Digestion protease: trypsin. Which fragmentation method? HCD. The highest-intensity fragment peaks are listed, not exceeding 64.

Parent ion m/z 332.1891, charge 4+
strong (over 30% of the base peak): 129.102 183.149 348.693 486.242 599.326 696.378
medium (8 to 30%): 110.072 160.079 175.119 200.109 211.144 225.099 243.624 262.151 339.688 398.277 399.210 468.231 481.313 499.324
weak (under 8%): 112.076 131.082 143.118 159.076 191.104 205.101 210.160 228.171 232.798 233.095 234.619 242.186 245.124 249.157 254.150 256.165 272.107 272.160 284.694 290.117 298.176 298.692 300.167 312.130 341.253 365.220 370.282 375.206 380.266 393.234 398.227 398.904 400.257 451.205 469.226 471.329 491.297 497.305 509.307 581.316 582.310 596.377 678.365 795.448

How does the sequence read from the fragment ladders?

The precursor m/z of 332.1891 at charge 4+ translates to a neutral mass of 1324.727 Da.

The y-ion series, read from the C-terminus, with a start of 19.018 (water plus a proton):
y1 175.119: +156.101 = R
y2 262.151: +87.032 = S
y3 399.210: +137.059 = H
y4 486.242: +87.032 = S
y5 599.326: +113.084 = L/I
y6 696.378: +97.052 = P
y7 795.448: +99.070 = V
What is left from the last y ion to MH+: 530.29 = an unread stretch

The b ions, taken from the N-terminus, build up from a proton (1.007):
b2 233.095: +232.088 = maybe M + T; order not shown
b3 290.117: +57.022 = G

Across the two ladders, b 290.117 to the complement of y 795.448: 241.18 = maybe K + L/I; order not shown

Reading, N- to C-terminus: (232.088 Da)G(241.18 Da)VPLSHSR (unresolved stretches are given as masses). Leu and Ile weigh the same, so both are written L.

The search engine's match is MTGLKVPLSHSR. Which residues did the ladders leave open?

MT weighs 232.088, for the gap of 232.088.
LK weighs 241.179, for the gap of 241.18.
Total: 1324.729 Da calculated, 1324.727 Da from the precursor.

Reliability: 0.99
Matched peaks: 486.242 is y4, 183.149 is int. PL-CO, 348.693 is y6^2, 696.378 is y6, 599.326 is y5, 262.151 is y2, 399.210 is y3, 468.231 is y4-H2O, 225.099 is int. SH, 398.277 is int. GLKV, 175.119 is y1, 200.109 is y3^2, 211.144 is int. PL, 110.072 is imm(H), 339.688 is y6-H2O^2, 243.624 is y4^2, 272.107 is b3-H2O, 205.101 is a2, 242.186 is int. LK, 233.095 is b2, 232.798 is y6^3, 234.619 is y4-H2O^2, 159.076 is int. TG, 300.167 is y5^2, 290.117 is b3, 398.227 is y7^2, 678.365 is y6-H2O, 254.150 is int. TGL-H2O, 400.257 is int. TGLK, 581.316 is y5-H2O, 795.448 is y7, 191.104 is y3-H2O^2, 365.220 is y10^3, 298.176 is int. PLS, 131.082 is int. TG-CO, 272.160 is int. TGL, 398.904 is y11^3, 228.171 is int. KV, 245.124 is y2-NH3, 341.253 is int. LKV, 312.130 is int. SHS